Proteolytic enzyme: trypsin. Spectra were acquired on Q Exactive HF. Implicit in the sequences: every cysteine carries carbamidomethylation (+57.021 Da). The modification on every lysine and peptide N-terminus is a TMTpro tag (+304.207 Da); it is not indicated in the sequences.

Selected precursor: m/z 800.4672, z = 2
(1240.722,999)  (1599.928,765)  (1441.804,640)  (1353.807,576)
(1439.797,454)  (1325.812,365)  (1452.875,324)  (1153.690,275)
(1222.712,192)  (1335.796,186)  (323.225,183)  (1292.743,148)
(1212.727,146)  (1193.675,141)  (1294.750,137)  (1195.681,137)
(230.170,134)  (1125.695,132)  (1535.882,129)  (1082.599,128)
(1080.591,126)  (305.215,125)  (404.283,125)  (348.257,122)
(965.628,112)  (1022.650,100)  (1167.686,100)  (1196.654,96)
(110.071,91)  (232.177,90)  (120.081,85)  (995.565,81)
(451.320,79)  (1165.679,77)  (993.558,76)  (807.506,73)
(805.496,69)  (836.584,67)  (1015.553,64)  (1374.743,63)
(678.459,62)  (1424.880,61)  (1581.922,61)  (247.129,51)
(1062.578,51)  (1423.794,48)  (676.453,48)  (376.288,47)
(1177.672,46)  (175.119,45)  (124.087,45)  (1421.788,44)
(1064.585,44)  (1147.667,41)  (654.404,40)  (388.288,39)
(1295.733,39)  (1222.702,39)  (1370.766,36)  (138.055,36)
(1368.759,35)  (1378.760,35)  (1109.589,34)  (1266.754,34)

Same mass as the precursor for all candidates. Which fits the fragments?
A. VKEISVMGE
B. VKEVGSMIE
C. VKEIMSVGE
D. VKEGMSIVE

D = VKEGMSIVE.

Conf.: confident
Marked peaks: 247.129 (y2), 1196.654 (y8), 404.283 (b1), 836.584 (b2), 965.628 (b3), 1022.650 (b4), 1153.690 (b5), 1240.722 (b6), 1353.807 (b7), 1452.875 (b8), 1222.712 (b6-H2O), 1335.796 (b7-H2O), 376.288 (a1), 1125.695 (a5), 1212.727 (a6), 1325.812 (a7), 1424.880 (a8), 1599.928 (prec), 305.215 (tag ion)